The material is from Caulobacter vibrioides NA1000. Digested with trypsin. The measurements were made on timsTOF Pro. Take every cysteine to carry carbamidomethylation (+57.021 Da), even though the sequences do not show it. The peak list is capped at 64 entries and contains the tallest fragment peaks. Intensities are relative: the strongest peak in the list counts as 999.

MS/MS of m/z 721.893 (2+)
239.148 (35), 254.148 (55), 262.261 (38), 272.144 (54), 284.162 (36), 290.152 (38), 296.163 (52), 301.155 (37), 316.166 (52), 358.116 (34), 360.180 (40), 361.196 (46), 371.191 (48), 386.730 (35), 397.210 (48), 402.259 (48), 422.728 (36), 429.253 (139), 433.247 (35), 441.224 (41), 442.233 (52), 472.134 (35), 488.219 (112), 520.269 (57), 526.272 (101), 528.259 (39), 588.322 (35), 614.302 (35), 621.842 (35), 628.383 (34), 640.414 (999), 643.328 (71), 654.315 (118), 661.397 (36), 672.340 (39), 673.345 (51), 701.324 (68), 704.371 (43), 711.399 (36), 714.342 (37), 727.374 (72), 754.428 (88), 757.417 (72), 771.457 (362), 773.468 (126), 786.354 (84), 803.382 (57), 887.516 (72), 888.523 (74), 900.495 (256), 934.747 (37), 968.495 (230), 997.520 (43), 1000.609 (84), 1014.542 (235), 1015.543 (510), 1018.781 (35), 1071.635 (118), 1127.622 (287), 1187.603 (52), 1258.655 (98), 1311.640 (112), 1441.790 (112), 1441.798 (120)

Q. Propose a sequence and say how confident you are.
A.
1. LAMLNEMPGVLVR (99%)

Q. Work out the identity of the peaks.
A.
254.148  internal PGV
316.166  b3
429.253  b4
442.233  y8-NH3^2+
488.219  internal MLNE
526.272  b5-NH3
640.414  y6
654.315  b6-H2O
672.340  b6
754.428  y7-NH3
771.457  y7
786.354  b7-NH3
803.382  b7
900.495  y8
997.520  y9-NH3
1014.542  y9
1127.622  y10
1258.655  y11
Likely co-fragmented peptide: AGLEAINILTVEAK, charge 2, m/z 721.42; its peaks: b4 371.191, y8 887.516, y9 1000.609, y10 1071.635